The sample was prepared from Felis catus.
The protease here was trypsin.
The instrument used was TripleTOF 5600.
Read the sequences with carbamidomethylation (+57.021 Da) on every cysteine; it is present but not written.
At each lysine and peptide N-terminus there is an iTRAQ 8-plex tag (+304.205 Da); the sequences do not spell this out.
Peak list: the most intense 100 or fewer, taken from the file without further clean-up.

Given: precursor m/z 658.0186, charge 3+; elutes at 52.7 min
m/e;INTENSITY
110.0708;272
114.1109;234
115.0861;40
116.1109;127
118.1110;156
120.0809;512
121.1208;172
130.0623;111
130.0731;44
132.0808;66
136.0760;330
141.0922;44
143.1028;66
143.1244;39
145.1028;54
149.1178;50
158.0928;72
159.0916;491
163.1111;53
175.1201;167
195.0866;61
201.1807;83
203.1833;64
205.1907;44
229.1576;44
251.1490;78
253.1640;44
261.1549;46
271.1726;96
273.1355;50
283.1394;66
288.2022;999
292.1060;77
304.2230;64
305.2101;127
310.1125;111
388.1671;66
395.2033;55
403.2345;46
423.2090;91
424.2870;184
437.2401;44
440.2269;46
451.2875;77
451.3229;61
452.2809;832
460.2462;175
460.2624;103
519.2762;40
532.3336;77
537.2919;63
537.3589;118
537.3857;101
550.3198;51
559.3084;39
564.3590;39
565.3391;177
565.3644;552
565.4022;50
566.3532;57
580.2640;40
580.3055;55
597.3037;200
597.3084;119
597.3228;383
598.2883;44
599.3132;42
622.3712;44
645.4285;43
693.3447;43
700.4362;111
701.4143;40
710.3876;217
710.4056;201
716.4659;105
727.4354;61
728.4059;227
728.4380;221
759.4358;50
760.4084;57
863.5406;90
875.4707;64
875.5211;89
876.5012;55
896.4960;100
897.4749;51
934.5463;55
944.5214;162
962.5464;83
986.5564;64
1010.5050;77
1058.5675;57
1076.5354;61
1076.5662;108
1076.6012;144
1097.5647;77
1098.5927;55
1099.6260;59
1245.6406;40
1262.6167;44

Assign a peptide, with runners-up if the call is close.
FLYFSNWLHGDLR - 0.99

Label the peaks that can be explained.
H immonium	110.0708
reporter ion	114.1109
reporter ion	116.1109
reporter ion	118.1110
reporter ion	121.1208
Y immonium	136.0760
y1-NH3	158.0928
W immonium	159.0916
y1	175.1201
internal-HG	195.0866
internal-LH	251.1490
y2-NH3	271.1726
y2	288.2022
tag ion	305.2101
internal-HGD	310.1125
y3	403.2345
a1	424.2870
y7-NH3²⁺	440.2269
b1	452.2809
y4	460.2462
a2	537.3589
b2	565.3644
y5	597.3084
a3	700.4362
y6	710.3876
b3-H2O	710.4056
b3	728.4380
b5-H2O	944.5214
b5	962.5464
y8	1010.5050
b6-H2O	1058.5675
b6	1076.5662
y9	1097.5647
b7-NH3	1245.6406

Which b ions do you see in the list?
b1, b2, b3, b5 and b6.